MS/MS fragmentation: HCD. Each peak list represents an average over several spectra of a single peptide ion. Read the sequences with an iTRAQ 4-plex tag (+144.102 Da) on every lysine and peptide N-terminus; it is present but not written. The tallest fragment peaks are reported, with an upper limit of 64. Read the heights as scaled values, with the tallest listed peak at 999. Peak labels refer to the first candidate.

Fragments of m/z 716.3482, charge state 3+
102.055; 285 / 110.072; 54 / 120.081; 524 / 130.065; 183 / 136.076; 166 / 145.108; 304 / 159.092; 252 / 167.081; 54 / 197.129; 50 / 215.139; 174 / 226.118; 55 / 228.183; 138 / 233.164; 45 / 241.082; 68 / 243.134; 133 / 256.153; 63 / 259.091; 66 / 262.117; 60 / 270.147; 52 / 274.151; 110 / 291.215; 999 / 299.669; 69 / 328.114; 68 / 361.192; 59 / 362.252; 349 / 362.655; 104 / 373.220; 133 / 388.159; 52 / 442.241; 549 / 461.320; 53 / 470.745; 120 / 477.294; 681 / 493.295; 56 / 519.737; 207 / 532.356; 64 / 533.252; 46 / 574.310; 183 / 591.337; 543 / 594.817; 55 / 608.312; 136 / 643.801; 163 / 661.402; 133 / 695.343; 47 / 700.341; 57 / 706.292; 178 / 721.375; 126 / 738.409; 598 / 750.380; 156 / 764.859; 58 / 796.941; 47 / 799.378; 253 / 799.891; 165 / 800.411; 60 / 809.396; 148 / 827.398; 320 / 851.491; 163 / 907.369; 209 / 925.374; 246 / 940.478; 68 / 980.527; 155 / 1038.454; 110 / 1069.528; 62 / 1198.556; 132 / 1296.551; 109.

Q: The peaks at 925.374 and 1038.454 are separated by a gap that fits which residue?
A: A residue mass of 113.084, that of leucine or isoleucine (L/I), matches the observed gap of 113.080.

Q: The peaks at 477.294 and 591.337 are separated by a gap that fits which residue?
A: The spacing of 114.043 matches asparagine (N), whose residue mass is 114.043.

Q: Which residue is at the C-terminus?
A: Lysine, symbol K.

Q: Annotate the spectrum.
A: y1 +K = 291.22; y2 +W = 477.29; y3 +N = 591.34; y4 +F = 738.41; y5 +I = 851.49; y6 +E = 980.53; b1 +E = 274.15; b2 +V = 373.22; b7 = 925.37; b8 +L = 1038.45; b10 +EE = 1296.55; y3-NH3 = 574.31; y4-NH3 = 721.38; y4-NH3++ = 361.19; b3-H3PO4 = 442.24; b5-H2O = 706.29; b7-H3PO4 = 827.40; b7-H2O = 907.37; b8-H3PO4 = 940.48; b9-H3PO4 = 1069.53; b10-H3PO4 = 1198.56; internal-LE-CO = 215.14; internal-EE-H2O = 241.08; internal-LE = 243.13; internal-EE = 259.09; internal-FN = 262.12; imm E = 102.06; imm F = 120.08; imm W = 159.09; cleaved tag = 145.11

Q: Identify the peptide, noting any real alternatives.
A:
1) EVS[+79.9663]PSSNLEEIFNWK - 0.98

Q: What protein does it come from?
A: Protein ABHD15 (Abhd15, Q5F2F2), residues 440 to 454.

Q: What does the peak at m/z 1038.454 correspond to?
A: The peak at m/z 1038.454 is assigned to b8, which represents the first 8 residues (EVSPSSNL), charge 1+.

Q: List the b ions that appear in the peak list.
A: b1, b2, b7, b8 and b10.